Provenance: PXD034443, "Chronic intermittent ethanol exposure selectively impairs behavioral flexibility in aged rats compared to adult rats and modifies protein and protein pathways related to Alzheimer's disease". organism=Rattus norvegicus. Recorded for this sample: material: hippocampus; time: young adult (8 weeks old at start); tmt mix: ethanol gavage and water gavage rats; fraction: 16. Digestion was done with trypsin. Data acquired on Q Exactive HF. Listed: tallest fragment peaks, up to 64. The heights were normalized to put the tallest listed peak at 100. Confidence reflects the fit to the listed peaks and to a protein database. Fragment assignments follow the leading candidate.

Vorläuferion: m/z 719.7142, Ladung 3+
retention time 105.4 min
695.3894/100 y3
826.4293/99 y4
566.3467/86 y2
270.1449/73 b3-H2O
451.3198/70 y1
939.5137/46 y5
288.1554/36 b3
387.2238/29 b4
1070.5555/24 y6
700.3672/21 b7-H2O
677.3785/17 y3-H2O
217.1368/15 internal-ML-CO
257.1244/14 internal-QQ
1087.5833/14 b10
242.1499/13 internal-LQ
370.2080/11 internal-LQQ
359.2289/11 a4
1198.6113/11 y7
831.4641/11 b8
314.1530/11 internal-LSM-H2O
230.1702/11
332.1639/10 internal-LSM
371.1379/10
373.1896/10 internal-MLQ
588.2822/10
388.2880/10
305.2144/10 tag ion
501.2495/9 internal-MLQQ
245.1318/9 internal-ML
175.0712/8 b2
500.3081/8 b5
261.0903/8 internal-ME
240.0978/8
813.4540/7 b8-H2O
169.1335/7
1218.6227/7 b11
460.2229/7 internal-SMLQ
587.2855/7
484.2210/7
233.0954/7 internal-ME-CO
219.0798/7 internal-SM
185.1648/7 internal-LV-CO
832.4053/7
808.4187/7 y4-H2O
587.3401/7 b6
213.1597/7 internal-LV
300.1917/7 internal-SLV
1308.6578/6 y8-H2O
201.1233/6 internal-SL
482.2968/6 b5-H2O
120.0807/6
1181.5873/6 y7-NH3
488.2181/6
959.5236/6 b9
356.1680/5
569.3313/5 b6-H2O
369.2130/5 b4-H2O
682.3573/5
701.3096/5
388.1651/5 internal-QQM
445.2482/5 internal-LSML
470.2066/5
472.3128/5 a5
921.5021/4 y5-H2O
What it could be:
1. SSLVLSMLQQMLMEDK(tmtpro) (0.99)
PTMs: a TMTpro tag on K16; Formula: C86[13C]7H162N20[15N]2O29S3; Precursor mass error: -0.4 ppm; Intensity explained: 89%; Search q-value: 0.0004; Source protein: RAB11-binding protein RELCH (Relch, A0A8I5ZRA1); Species: Rattus norvegicus; Measured neutral mass: 2156.121 Da; Order not fixed by the main ion series: M7-L8